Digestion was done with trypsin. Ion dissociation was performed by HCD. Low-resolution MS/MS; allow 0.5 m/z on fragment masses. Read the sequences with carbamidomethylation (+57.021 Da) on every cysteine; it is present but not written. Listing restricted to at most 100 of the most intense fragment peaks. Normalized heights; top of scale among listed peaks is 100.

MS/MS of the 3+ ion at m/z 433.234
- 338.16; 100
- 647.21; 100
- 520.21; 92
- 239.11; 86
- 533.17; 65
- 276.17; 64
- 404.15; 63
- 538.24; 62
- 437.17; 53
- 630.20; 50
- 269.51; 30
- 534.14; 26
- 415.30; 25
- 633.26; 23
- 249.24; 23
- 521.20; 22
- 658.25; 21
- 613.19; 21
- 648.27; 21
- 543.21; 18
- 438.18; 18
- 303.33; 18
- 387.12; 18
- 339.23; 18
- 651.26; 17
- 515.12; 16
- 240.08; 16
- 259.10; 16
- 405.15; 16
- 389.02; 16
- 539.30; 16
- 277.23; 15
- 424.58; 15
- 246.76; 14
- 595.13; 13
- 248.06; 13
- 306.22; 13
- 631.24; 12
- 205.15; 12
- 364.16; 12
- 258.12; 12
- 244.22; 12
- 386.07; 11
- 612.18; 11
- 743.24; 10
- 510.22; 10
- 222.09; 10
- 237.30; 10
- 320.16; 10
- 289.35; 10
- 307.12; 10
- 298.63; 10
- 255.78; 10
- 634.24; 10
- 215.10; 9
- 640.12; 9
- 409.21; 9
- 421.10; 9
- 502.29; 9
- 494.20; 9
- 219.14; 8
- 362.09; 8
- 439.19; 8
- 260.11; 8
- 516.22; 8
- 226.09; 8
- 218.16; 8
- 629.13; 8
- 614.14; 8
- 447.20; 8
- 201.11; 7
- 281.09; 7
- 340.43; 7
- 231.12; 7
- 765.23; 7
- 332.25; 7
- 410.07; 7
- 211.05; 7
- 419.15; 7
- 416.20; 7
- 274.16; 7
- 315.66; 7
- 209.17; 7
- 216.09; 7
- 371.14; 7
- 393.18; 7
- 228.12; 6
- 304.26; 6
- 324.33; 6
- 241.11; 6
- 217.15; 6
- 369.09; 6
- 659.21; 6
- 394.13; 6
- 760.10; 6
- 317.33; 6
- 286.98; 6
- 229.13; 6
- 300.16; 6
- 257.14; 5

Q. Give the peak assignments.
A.
| m/z | ion |
|---|---|
| 276.17 | y2 +TR |
| 404.15 | y3 +Q |
| 533.17 | y4 +E |
| 647.21 | y5 +N |
| 239.11 | b2 +TH |
| 338.16 | b3 +V |
| 437.17 | b4 +V |
| 219.14 | b4++ |
| 538.24 | b5 +T |
| 651.26 | b6 +L |
| 258.12 | y2-H2O |
| 259.10 | y2-NH3 |
| 387.12 | y3-NH3 |
| 419.15 | b4-H2O |
| 520.21 | b5-H2O |
| 211.05 | a2 |
| 405.15 | y3 isotope |
| 438.18 | b4 isotope |
| 521.20 | b5-H2O isotope |
| 534.14 | y4 isotope |
| 539.30 | b5 isotope |
| 648.27 | y5 isotope |

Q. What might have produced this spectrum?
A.
#1 THVVTLNEQTR (0.99)

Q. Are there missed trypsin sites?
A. No site was missed.

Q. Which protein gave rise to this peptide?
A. Glucosamine-6-phosphate deaminase 1 (nagB, O35000), residues 152 to 162.

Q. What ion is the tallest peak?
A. m/z 338.16 is due to b3, that is, the first 3 residues (THV), charge 1+.